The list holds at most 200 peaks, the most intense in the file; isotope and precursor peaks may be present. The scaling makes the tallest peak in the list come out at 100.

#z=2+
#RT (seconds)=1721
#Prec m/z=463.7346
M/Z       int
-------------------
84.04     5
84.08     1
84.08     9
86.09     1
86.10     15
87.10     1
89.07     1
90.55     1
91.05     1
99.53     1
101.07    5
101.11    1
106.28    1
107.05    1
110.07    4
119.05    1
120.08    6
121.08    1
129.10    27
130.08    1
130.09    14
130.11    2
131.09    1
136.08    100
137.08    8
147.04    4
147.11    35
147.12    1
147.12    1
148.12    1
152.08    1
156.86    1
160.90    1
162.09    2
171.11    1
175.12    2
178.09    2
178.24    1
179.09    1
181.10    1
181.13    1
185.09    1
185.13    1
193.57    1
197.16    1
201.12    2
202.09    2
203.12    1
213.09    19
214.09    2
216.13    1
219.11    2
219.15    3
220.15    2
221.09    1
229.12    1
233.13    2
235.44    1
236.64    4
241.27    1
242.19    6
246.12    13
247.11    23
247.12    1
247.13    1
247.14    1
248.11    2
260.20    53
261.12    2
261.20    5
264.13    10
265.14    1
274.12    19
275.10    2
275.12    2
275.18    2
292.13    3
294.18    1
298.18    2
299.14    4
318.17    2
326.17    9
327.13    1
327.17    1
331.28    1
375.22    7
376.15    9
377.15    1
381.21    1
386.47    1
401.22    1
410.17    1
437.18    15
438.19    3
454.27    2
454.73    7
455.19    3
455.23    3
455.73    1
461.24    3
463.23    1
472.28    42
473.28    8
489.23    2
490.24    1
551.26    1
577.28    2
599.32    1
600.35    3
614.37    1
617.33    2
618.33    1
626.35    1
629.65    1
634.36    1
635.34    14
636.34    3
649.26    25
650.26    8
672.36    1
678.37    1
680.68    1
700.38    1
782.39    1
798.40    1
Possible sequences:
  QYYPDIK (0.99)
Modified residues: none; Calculated monoisotopic mass: 925.4545 Da; Matched intensity: 81%; Bonds covered: 6 of 6; Order not shown by the fragments: none
Annotation:
imm Q-NH3 84.04
imm K-NH3 84.08
imm L/I 86.10
imm L/I+i 87.10
a1 101.07
imm K 101.11
y1-H2O 129.10
y1-NH3 130.09
y1-H2O+i 130.11
y1-NH3+i 131.09
imm Y 136.08
imm Y+i 137.08
y1 147.11
y1+i 148.12
internal-PD-CO 185.09
internal-DI-CO 201.12
internal-PD 213.09
internal-DI 229.12
internal-YP-CO 233.13
y4²⁺ 236.64
y2-H2O 242.19
y2 260.20
internal-YP 261.12
y2+i 261.20
a2 264.13
a2+i 265.14
b2-H2O 274.12
b2-NH3 275.10
b2-H2O+i 275.12
b2 292.13
internal-YY-CO 299.14
y5²⁺ 318.17
internal-PDI 326.17
internal-YY 327.13
internal-PDI+i 327.17
y3 375.22
internal-YPD 376.15
internal-YPD+i 377.15
b3-H2O 437.18
b3-H2O+i 438.19
y4-H2O 454.27
precursor-H2O²⁺ 454.73
b3 455.19
precursor-H2O²⁺+i 455.23
precursor-H2O²⁺+2i 455.73
y4 472.28
y4+i 473.28
internal-YPDI 489.23
internal-YPDI+i 490.24
y5-H2O 617.33
y5-H2O+i 618.33
y5 635.34
y5+i 636.34
b5-H2O 649.26
b5-H2O+i 650.26
y6 798.40

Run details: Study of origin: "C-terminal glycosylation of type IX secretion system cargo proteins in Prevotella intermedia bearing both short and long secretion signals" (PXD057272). This one is from Prevotella intermedia ATCC 25611 = DSM 20706. The sample: strain: ATCC 25611; medium: brain-heart infusion and tryptic soy broth with hemin, vitamin K and cysteine; time: 24 h growth. The digesting enzyme was trypsin. Instrument used: Orbitrap Fusion Lumos.